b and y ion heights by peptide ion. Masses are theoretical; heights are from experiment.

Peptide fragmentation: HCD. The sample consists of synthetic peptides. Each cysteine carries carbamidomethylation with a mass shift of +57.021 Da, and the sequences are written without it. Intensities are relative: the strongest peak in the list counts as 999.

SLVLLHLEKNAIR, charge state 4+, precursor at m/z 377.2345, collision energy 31
175.119; 210 <y1>
201.123; 190 <b2>
288.203; 90 <y2>
300.192; 10 <b3>
301.193; 40 <y5++>
327.526; 80 <y8+++>
359.240; 180 <y3>
365.714; 20 <y6++>
402.915; 70 <y10+++>
422.256; 100 <y7++>
435.938; 50 <y11+++>
473.283; 280 <y4>
490.785; 999 <y8++>
547.327; 509 <y9++>
601.378; 170 <y5>
603.870; 480 <y10++>
653.404; 40 <y11++>
730.421; 350 <y6>
843.505; 470 <y7>
980.564; 80 <y8>

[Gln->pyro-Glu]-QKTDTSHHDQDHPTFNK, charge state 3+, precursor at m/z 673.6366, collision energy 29
147.113; 310 <y1>
240.134; 569 <b2>
261.156; 290 <y2>
341.182; 200 <b3>
372.195; 170 <y6++>
408.224; 190 <y3>
456.209; 500 <b4>
493.738; 120 <y8++>
509.272; 120 <y4>
517.220; 260 <b9++>
551.252; 250 <y9++>
581.250; 90 <b10++>
606.325; 999 <y5>
619.781; 579 <y10++>
638.763; 559 <b11++>
688.311; 440 <y11++>
707.293; 919 <b12++>
731.827; 310 <y12++>
743.383; 260 <y6>
781.348; 250 <b7>
782.350; 579 <y13++>
806.343; 160 <b14++>
839.864; 420 <y14++>
879.877; 210 <b15++>
890.388; 749 <y15++>
936.898; 729 <b16++>
986.469; 110 <y8>
1033.433; 220 <b9>
1101.496; 180 <y9>
1276.519; 220 <b11>
1413.578; 100 <b12>

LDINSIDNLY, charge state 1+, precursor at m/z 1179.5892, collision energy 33
229.118; 370 <b2>
342.202; 290 <b3>
456.245; 470 <b4>
543.277; 999 <b5>
656.361; 130 <b6>
771.388; 270 <b7>
885.431; 200 <b8>
998.515; 280 <b9>

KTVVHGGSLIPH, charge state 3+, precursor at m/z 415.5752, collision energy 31
156.077; 869 <y1>
230.150; 10 <b2>
253.130; 999 <y2>
283.176; 60 <b5++>
311.687; 20 <b6++>
340.198; 20 <b7++>
383.714; 70 <b8++>
409.219; 180 <y8++>
428.287; 60 <b4>
440.256; 110 <b9++>
458.754; 60 <y9++>
496.798; 30 <b10++>
508.288; 40 <y10++>
558.812; 120 <y11++>
566.330; 30 <y5>
623.351; 20 <y6>
680.373; 60 <y7>
766.421; 30 <b8>
817.432; 30 <y8>
879.505; 70 <b9>
992.589; 20 <b10>

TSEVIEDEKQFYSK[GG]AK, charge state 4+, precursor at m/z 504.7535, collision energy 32
147.113; 160 <y1>
183.111; 100 <y4+++>
189.087; 340 <b2>
218.150; 190 <y2>
274.164; 20 <y4++>
318.130; 350 <b3>
417.198; 330 <b4>
429.229; 40 <y6++>
460.288; 270 <y3>
496.244; 30 <y11+++>
530.282; 80 <b5>
547.320; 999 <y4>
557.306; 110 <y8++>
621.828; 110 <y9++>
653.812; 30 <b11++>
679.341; 220 <y10++>
710.383; 290 <y5>
735.343; 220 <b12++>
743.862; 270 <y11++>
800.404; 200 <y12++>
849.938; 70 <y13++>
857.452; 250 <y6>
985.510; 150 <y7>
1113.605; 50 <y8>
1159.548; 70 <b10>